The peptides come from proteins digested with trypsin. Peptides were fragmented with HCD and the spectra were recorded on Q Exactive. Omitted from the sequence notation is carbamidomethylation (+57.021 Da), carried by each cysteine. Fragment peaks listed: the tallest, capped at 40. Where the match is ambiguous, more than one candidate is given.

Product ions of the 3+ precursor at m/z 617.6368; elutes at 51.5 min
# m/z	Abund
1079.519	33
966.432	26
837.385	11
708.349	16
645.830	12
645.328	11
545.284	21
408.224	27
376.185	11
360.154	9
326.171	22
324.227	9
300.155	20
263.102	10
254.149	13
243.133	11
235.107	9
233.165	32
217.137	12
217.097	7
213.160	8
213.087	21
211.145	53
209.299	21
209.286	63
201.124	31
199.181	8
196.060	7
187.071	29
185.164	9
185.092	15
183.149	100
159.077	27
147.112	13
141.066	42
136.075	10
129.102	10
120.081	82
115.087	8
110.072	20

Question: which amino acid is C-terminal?
Lysine (K).

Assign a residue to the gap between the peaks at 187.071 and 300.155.
The residue matching the gap of 113.084 is leucine or isoleucine (L/I), residue mass 113.084.

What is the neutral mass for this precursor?
The calculation (m/z − 1.00728) × 3 returns 1849.889 Da.

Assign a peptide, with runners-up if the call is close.
1. ADLFDPIIEEYHGGFK (99%)

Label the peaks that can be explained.
immonium F 120.08
y9 1079.52
b2 187.07
a2 159.08
y4 408.22
y8 966.43
int(DPI) 326.17
y5 545.28
immonium H 110.07
b3 300.16
y6 708.35
y1 147.11
y11++ isotope 645.83
y7 837.39
int(DLF) 376.19
y11++ 645.33
y1-H2O 129.10
immonium Y 136.08
int(PII) 324.23
int(FDP) 360.15

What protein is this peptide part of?
Arginine kinase (A0A1I8ILA6), residues 108 to 123; it is shared, with other genes numbering 12.